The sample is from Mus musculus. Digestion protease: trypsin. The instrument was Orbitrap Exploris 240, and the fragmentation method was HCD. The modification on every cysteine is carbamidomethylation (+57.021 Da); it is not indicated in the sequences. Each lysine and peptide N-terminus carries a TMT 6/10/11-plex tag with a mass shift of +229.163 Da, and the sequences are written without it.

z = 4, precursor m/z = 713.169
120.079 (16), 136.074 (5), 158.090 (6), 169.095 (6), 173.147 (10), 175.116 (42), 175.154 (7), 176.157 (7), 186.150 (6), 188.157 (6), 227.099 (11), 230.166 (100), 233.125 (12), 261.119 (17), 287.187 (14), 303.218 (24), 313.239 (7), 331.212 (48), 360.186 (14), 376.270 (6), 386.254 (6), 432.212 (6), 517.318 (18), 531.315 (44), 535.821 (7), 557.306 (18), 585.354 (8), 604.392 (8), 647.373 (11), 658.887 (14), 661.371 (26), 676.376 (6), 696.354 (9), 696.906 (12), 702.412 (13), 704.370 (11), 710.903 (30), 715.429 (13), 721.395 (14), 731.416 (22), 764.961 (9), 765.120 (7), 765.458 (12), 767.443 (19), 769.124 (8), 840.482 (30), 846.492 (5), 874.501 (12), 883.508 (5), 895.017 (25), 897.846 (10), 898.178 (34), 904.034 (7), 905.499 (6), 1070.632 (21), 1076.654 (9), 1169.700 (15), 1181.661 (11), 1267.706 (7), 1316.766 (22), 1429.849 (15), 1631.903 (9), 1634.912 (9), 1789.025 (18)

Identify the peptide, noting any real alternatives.
TPEFKPYVIFVKPAIQER - very high

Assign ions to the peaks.
120.079 (imm(F)) | 136.074 (imm(Y)) | 158.090 (y1-17) | 169.095 (internal-PA) | 175.116 (y1) | 227.099 (internal-PE) | 230.166 (whole tag) | 233.125 (internal-PY-28) | 261.119 (internal-PY) | 303.218 (a1) | 331.212 (b1) | 360.186 (internal-PYV) | 432.212 (y3) | 531.315 (b5(2+)) | 535.821 (y7(2+)) | 557.306 (b3) | 585.354 (y8(2+)) | 604.392 (internal-FVK) | 658.887 (y9(2+)) | 661.371 (b7(2+)) | 676.376 (a4) | 696.354 (y6-17) | 704.370 (b4) | 710.903 (b8(2+)) | 715.429 (y10(2+)) | 731.416 (internal-PEFK) | 764.961 (y11(2+)) | 765.120 (y15(3+)) | 765.458 (y15(3+)+i) | 767.443 (b9(2+)) | 769.124 (b14(3+)) | 840.482 (y17(3+)) | 846.492 (y12(2+)) | 895.017 (y13(2+)) | 1070.632 (y7) | 1169.700 (y8) | 1316.766 (y9) | 1429.849 (y10) | 1789.025 (y13)

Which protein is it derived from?
MAGUK p55 subfamily member 3 (Mpp3, O88910), residues 493 to 510.

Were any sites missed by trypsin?
Missed cleavages: none.

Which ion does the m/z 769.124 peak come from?
m/z 769.124 is b14(3+): the first 14 residues (TPEFKPYVIFVKPA), charge 3+.